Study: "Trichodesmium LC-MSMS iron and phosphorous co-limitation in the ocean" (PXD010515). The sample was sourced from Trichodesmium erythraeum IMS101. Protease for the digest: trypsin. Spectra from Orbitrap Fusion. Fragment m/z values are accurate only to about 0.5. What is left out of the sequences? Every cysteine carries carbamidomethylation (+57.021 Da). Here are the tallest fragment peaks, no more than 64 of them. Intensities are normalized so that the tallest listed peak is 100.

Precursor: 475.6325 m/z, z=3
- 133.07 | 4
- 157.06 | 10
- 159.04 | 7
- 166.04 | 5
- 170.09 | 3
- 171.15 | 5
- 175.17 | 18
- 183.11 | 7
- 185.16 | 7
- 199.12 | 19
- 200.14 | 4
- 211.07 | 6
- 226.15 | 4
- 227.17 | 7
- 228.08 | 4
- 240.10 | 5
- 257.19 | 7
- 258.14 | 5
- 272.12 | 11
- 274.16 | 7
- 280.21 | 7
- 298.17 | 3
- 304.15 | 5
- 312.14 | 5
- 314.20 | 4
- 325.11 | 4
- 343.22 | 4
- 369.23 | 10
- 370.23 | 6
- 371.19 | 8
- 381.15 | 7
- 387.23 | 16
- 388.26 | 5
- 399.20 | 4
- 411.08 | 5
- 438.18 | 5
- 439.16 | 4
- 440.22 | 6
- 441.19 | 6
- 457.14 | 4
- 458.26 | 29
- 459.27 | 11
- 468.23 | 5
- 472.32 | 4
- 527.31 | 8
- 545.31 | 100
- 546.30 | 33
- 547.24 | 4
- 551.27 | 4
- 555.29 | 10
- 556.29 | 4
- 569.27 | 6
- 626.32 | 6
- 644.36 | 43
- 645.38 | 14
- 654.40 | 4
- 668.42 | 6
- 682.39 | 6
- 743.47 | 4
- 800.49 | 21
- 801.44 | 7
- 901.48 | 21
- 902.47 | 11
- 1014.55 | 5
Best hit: LISPITGVVSALVR
Probability correct: 99%
Modified residues: none
Formula: C65H117N17O18
Calculated mass: 1423.8762 Da
Precursor error: -0.4 ppm
Matched intensity: 66%
Backbone bonds with an ion: 12 of 13
Order taken from the database: none
Annotated peaks: y1 = 175.17, y2 = 274.16, y3 = 387.23, y4 = 458.26, y5 = 545.31, y6 = 644.36, y7 = 743.47, y8 = 800.49, y9 = 901.48, y10 = 1014.55, b2 = 227.17, b3 = 314.20, b7 = 682.39, y1-H2O = 157.06, y3-H2O = 369.23, y4-H2O = 440.22, y5-H2O = 527.31, a2 = 199.12, y3 iso1 = 388.26, y4 iso1 = 459.27, y5 iso1 = 546.30, y6 iso1 = 645.38, y8 iso1 = 801.44, y9 iso1 = 902.47